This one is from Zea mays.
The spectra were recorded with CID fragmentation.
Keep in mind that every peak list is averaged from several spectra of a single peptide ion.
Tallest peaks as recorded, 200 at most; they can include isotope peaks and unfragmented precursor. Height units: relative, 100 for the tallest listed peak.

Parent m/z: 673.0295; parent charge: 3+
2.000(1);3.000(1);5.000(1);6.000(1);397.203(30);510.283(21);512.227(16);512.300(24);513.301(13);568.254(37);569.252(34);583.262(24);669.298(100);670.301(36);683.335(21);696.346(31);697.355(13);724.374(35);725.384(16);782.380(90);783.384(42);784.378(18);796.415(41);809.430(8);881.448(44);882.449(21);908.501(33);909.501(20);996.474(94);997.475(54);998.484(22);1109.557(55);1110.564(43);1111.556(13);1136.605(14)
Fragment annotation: 568.254 = y4, 669.298 = y5, 782.380 = y6, 881.448 = y7, 996.474 = y8, 1109.557 = y9, 512.300 = b5, 724.374 = b7, 908.501 = b9, 1136.605 = b11, 696.346 = y12-NH3 2+, 397.203 = PDAI internal, 510.283 = PDAIL internal, 513.301 = b5 isotope, 670.301 = y5 isotope, 725.384 = b7 isotope, 783.384 = y6 isotope, 784.378 = y6 2nd isotope, 882.449 = y7 isotope, 909.501 = b9 isotope, 997.475 = y8 isotope, 998.484 = y8 2nd isotope, 1110.564 = y9 isotope, 1111.556 = y9 2nd isotope
Call: LIVADPDAILDVLTYEEK
Confidence in the match: fairly confident, 90%
Calculated mass: 2016.0667 Da; Explained intensity: 85%; Order taken from the database: L1-D5, P6-D7, A8-I9, Y15-K18